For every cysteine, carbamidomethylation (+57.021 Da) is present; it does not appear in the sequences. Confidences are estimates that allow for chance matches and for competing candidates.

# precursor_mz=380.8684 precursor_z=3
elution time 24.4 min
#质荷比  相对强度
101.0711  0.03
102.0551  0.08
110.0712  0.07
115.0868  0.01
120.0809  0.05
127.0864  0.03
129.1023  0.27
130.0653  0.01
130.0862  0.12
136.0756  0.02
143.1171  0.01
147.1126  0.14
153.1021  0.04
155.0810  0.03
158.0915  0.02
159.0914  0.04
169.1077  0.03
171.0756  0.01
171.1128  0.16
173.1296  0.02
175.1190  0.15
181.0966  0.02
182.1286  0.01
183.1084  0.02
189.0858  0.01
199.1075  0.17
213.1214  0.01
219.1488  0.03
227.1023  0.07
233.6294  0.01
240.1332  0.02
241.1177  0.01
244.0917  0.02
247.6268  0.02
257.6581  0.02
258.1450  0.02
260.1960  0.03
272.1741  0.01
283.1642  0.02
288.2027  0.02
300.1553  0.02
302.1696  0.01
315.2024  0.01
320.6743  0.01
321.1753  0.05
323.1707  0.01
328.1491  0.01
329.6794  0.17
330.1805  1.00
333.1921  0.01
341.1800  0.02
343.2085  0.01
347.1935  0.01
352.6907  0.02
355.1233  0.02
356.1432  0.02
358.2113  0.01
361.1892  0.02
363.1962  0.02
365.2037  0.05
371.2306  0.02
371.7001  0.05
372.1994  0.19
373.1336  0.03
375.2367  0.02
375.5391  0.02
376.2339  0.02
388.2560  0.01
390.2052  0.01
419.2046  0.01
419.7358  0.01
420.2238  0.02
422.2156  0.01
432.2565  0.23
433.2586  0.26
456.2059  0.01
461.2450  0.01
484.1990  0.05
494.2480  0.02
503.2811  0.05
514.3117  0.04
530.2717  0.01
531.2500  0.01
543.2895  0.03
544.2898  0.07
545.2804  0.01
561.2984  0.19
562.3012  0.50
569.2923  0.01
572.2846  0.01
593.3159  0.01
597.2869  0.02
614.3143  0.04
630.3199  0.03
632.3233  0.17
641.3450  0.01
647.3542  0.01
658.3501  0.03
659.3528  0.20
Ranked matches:
1. RAHEVQSWK: 90%
Formula: C50H77N17O14
Monoisotopic mass: 1139.5836 Da
Precursor error: -0.2 ppm
Intensity explained: 17%
Backbone bonds with an ion: 6 of 8
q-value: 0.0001
Protein: Anoctamin-9 (Ano9, P86044)
Species: Mus musculus
Residues whose order the peaks leave open: R1-H3
Labelled peaks:
ion	m/z
y1	147.1126
y2	333.1921
y3	420.2238
y5	647.3542
b3	365.2037
b3²⁺	183.1084
b4	494.2480
b4²⁺	247.6268
b5	593.3159
b6²⁺	361.1892
y1-H2O	129.1023
y1-NH3	130.0862
y4-H2O	530.2717
y5-NH3	630.3199
b3-H2O	347.1935
imm(Q)	101.0711
imm(E)	102.0551
imm(H)	110.0712
imm(W)	159.0914

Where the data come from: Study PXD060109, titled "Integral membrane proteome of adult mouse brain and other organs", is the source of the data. Organism of origin: Mus musculus. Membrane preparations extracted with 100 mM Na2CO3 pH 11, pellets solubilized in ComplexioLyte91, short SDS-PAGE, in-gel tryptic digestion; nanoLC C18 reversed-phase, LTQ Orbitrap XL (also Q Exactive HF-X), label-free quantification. Sample details: genotype: wild type; material: intestine; extract: integral membrane fraction (carbonate-extracted); time: adult. The digesting enzyme was trypsin.